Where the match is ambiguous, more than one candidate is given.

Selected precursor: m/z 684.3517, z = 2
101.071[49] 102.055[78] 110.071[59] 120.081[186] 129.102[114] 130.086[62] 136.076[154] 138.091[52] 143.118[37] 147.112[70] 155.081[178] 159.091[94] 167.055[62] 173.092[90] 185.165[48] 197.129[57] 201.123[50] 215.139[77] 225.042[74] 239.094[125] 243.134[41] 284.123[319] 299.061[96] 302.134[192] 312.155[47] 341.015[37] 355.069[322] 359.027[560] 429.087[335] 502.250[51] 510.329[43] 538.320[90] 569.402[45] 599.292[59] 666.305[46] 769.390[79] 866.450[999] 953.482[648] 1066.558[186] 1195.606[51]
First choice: ATEISPGIFNYR
Assignment confidence: 99%
Modifications: none | Theoretical neutral mass: 1366.6881 Da | Matched intensity: 58% | Backbone bonds with an ion: 6 of 11 | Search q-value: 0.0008 | From protein: Gliding motility-associated C-terminal domain-containing protein (SAMN05444388_102306, A0A1M5IYK5) | Location: 913-924 | Order taken from the database: A1-T2, G7-I8, F9-R12
Ion assignments:
mz,ion
102.055,immonium E
120.081,immonium F
136.076,immonium Y
155.081,b2-H2O
173.092,b2
201.123,int. IS
215.139,int. EI-CO
243.134,int. EI
284.123,b3-H2O
302.134,b3
502.250,b5
599.292,y4
769.390,y6
866.450,y7
953.482,y8
1066.558,y9
1195.606,y10

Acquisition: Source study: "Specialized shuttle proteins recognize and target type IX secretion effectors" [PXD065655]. Derived from Flavobacterium johnsoniae. Sample conditions: strain: CJ1827 (streptomycin-resistant derivative of ATCC 17061); material: cell lysate; medium: Casitone Yeast Extract (CYE); extract: anti-GFP co-immunoprecipitation after DSSO cross-linking. Protease used: trypsin. Instrument = Q Exactive Plus. Charge deconvolution was applied to those fragments whose charge was readable.